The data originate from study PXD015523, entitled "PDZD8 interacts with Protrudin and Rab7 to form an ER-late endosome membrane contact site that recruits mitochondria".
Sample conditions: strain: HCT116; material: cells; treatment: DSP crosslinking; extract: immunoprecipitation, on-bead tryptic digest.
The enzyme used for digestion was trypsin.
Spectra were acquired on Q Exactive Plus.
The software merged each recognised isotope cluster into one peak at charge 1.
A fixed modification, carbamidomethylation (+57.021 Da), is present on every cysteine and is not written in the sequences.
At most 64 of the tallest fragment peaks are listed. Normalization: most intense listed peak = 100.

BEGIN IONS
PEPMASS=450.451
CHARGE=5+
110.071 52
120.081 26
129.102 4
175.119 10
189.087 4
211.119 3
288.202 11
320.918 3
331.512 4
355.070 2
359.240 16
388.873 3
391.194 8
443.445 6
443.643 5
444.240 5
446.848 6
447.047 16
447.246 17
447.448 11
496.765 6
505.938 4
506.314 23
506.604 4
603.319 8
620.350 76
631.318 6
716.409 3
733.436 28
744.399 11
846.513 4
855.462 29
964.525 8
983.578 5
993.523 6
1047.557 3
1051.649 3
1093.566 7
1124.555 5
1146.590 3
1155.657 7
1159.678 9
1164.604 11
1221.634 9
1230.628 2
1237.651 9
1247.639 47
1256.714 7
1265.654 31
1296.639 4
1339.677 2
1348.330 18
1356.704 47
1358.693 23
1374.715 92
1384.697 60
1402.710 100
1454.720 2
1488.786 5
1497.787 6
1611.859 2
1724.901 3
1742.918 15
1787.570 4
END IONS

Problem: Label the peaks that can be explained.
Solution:
175.119: y1 +R
288.202: y2 +L
359.240: y3 +A
506.314: y4 +F
620.350: y5 +N
733.436: y6 +L
846.513: y7 +I
983.578: y8 +H
1155.657: y10 +AT
1256.714: y11 +T
855.462: b7
496.765: b8^2 +H
331.512: b8^3
1093.566: b9 +T
1164.604: b10 +A
388.873: b10^3
1265.654: b11 +T
1402.710: b12 +H
505.938: b13^3 +I
1742.918: b15 +LN
603.319: y5-17
716.409: y6-17
1146.590: b10-18
1247.639: b11-18
1384.697: b12-18
1497.787: b13-18
1611.859: b14-17
1724.901: b15-18
1237.651: a11
1374.715: a12
446.848: prec-18^5
447.047: prec-17^5
110.071: H immonium
120.081: F immonium
447.246: prec-17^5+i
447.448: prec-17^5+2i

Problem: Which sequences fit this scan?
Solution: RRPIMSNHTATHILNFALR
Assignment confidence: secure

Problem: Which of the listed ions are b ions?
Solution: b7, b8, b9, b10, b11, b12, b13 and b15.

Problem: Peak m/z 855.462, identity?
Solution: m/z 855.462 is labelled b7, which refers to the first 7 residues (RRPIMSN), charge 1+.

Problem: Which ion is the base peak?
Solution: The signal at m/z 1402.710 is annotated b12: the first 12 residues (RRPIMSNHTATH), charge 1+.

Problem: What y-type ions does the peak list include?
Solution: y1, y2, y3, y4, y5, y6, y7, y8, y10 and y11.